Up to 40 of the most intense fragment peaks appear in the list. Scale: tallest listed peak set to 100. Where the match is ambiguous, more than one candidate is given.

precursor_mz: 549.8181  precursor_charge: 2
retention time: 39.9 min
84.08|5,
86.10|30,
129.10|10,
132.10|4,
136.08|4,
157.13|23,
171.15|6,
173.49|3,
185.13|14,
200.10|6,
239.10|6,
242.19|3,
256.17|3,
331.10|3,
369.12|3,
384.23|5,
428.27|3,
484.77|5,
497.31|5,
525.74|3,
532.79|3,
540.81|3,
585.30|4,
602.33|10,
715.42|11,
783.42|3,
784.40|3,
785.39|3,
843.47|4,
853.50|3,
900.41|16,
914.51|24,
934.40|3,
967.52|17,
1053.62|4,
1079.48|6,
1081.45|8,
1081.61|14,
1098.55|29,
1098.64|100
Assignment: ALAQIKNNNI
Conf.: secure
Mods: none | Elemental formula: C47H83N15O15 | Precursor error: +2.1 ppm | From protein: Leucine-rich PPR motif-containing protein, mitochondrial (LRPPRC, P42704) | Species: Homo sapiens | Order not fixed by the main ion series: A1-L2, K6-N8
Marked peaks: {"precursor": 1098.64, "Imm-L/I": 86.10, "y8": 914.51, "a2": 157.13, "b2": 185.13, "y6": 715.42, "y5": 602.33, "b5": 497.31, "Imm-K-NH3": 84.08, "b4": 384.23, "y7": 843.47, "y5-NH3": 585.30, "y1": 132.10, "b8": 853.50, "precursor-H2O++": 540.81, "b3": 256.17}

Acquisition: In terms of species, the sample is from Homo sapiens. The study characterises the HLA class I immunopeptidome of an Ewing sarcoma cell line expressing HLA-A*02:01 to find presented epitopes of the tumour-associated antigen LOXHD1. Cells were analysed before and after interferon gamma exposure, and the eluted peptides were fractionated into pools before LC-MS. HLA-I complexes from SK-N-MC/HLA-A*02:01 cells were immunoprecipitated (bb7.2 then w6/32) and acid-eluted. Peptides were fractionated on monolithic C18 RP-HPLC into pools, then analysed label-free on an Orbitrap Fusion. Recorded for this sample: run type: fraction series; strain: SK-N-MC expressing HLA-A*02:01; material: cells; health: Ewing sarcoma; treatment: untreated; extract: HLA class I peptides (bb7.2 immunoprecipitation); fraction: 4. No digest: the peptides were measured without adding a protease. The instrument used was Orbitrap Fusion.